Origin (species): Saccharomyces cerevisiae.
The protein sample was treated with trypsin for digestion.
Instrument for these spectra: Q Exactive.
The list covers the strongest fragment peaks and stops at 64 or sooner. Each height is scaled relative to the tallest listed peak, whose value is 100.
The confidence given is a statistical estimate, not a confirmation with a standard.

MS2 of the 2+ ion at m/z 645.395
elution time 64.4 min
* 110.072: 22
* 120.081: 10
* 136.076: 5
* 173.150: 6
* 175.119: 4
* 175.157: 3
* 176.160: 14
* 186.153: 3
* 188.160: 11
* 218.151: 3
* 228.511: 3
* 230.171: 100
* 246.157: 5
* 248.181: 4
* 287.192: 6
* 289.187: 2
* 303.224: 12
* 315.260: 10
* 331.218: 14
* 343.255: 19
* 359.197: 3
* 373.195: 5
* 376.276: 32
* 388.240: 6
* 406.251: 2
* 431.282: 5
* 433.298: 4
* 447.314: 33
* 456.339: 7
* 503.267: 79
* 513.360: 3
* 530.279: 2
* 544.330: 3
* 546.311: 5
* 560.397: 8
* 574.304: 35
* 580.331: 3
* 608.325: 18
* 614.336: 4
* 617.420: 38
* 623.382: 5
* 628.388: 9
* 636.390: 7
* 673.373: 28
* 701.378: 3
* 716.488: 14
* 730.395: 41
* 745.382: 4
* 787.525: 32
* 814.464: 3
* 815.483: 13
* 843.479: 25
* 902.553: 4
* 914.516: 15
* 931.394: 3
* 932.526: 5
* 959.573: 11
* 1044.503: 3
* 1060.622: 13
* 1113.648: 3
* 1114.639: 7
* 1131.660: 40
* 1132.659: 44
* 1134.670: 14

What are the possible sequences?
[TMT6plex]-TGDAVGIAK[TMT6plex] (prob. 0.99)

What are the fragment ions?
{"y1": 376.28, "y2": 447.31, "y3": 560.40, "y4": 617.42, "y5": 716.49, "y6": 787.53, "y7": 902.55, "y8": 959.57, "b1": 331.22, "b2": 388.24, "b3": 503.27, "b4": 574.30, "b5": 673.37, "b6": 730.40, "b7": 843.48, "b8": 914.52, "a1": 303.22, "a4": 546.31, "a7": 815.48, "prec-H2O 2+": 636.39, "intact tag": 230.17}